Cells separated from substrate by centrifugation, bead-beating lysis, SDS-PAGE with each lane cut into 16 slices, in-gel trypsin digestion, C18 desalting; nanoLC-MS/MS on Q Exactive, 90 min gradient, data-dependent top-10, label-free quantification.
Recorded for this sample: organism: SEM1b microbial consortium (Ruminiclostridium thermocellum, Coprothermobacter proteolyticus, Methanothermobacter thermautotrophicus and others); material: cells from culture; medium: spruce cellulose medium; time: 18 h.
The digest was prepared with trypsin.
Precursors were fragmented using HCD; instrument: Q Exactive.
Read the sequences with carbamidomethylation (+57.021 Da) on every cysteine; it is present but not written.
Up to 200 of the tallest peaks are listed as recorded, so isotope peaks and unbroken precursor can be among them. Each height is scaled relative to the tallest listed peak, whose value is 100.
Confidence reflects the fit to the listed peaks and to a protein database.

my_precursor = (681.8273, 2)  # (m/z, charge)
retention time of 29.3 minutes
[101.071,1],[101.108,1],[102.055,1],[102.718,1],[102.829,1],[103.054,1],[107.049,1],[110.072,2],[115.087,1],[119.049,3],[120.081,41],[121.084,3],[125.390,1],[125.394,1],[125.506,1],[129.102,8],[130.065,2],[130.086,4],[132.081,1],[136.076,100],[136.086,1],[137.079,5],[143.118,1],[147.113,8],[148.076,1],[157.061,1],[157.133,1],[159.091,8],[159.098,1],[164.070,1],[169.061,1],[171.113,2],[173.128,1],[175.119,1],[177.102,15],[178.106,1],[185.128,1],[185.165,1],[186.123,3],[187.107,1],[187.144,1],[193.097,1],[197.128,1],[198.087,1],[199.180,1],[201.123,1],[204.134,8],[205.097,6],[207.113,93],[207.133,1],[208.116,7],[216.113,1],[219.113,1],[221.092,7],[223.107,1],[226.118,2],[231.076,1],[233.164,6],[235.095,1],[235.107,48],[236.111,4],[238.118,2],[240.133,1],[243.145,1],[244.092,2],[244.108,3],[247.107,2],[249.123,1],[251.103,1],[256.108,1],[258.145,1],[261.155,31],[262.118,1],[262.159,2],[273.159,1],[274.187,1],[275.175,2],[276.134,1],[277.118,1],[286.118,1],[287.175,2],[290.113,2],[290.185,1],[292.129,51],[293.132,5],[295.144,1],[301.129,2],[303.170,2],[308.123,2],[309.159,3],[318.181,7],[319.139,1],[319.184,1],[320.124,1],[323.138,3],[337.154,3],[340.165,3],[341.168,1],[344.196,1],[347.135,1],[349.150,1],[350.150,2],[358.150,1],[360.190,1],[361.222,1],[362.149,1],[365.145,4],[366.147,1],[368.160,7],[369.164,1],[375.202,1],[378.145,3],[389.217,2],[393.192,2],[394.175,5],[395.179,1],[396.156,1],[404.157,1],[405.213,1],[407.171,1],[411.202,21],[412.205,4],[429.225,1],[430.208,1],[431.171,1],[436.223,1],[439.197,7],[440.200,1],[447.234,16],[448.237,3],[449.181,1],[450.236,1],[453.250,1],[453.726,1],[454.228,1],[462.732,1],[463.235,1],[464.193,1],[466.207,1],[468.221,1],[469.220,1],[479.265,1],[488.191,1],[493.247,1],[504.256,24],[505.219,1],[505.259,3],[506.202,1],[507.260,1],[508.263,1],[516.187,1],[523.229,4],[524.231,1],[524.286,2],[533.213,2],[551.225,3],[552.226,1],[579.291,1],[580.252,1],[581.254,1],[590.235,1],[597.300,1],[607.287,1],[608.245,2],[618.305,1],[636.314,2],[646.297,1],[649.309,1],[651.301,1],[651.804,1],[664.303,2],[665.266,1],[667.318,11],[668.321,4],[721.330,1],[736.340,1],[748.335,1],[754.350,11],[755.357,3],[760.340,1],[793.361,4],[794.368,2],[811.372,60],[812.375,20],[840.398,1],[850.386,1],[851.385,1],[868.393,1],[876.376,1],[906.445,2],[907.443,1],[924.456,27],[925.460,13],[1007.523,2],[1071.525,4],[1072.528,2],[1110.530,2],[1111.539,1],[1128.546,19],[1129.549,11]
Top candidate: AYGFIGSYGWGGK (confident)
Precursor error: -0.3 ppm
Intensity explained: 85%
Backbone bonds with an ion: 11 of 12
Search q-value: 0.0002
Taxon: Coprothermobacter proteolyticus
Measured neutral mass: 1361.640 Da
Residues whose order the peaks leave open: A1-Y2
Fragment annotation:
imm(K): 101.108
imm(F): 120.081
imm(F) iso1: 121.084
y1-H2O: 129.102
y1-NH3: 130.086
imm(Y): 136.076
imm(Y) iso1: 137.079
int(IG-CO): 143.118
y1: 147.113
imm(W): 159.091
int(IG): 171.113
int(GF-CO): 177.102
int(GF-CO) iso1: 178.106
y2-H2O: 186.123
y2-NH3: 187.107
int(YG-CO): 193.097
y2: 204.134
int(GF): 205.097
a2: 207.113
a2 iso1: 208.116
int(GW-CO): 216.113
int(YG): 221.092
int(SY-CO): 223.107
b2: 235.107
b2 iso1: 236.111
int(IGS-H2O): 240.133
y3-H2O: 243.145
int(GW): 244.108
int(SY): 251.103
int(IGS): 258.145
y3: 261.155
y3 iso1: 262.159
int(GSY-H2O): 290.113
b3: 292.129
b3 iso1: 293.132
int(GWG): 301.129
int(GSY): 308.123
int(GFI): 318.181
int(GFI) iso1: 319.184
int(GWGG): 358.150
int(GSYG): 365.145
int(GSYG) iso1: 366.147
int(YGF): 368.160
int(YGF) iso1: 369.164
int(GFIG): 375.202
int(FIGS): 405.213
int(YGW): 407.171
a4: 411.202
a4 iso1: 412.205
y4-H2O: 429.225
y4-NH3: 430.208
b4: 439.197
b4 iso1: 440.200
y4: 447.234
y4 iso1: 448.237
y9-H2O 2+: 453.726
y9-H2O 2+ iso1: 454.228
y9 2+: 462.732
y9 2+ iso1: 463.235
int(YGWG): 464.193
y5: 504.256
y5 iso1: 505.259
y6: 667.318
y6 iso1: 668.321
y7-H2O: 736.340
y7: 754.350
y7 iso1: 755.357
y8-H2O: 793.361
y8-H2O iso1: 794.368
y8: 811.372
y8 iso1: 812.375
y9-H2O: 906.445
y9-H2O iso1: 907.443
y9: 924.456
y9 iso1: 925.460
y10: 1071.525
y10 iso1: 1072.528
y11-H2O: 1110.530
y11-H2O iso1: 1111.539
y11: 1128.546
y11 iso1: 1129.549